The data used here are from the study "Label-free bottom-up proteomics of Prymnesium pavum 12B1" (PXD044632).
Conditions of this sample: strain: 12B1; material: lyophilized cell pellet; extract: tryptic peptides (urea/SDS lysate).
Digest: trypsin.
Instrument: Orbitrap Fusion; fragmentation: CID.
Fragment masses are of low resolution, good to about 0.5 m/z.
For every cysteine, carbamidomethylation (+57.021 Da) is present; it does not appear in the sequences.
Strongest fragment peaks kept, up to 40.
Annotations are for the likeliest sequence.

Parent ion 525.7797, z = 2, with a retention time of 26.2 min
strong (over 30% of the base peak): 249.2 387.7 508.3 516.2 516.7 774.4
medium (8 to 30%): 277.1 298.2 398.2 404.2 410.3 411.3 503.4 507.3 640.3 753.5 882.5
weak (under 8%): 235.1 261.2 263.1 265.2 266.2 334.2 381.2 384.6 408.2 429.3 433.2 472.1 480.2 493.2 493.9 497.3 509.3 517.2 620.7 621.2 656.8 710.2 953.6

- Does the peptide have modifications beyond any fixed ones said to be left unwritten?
  No, none.

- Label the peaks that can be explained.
  261.2 is y2, 429.3 is y4, 640.3 is y6, 753.5 is y7, 882.5 is y8, 953.6 is y9, 298.2 is b3, 411.3 is b4, 507.3 is b5-H2O, 508.3 is b5-NH3, 497.3 is a5, 516.7 is p-H2O^2

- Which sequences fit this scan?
  1. PAELNPPANK: confident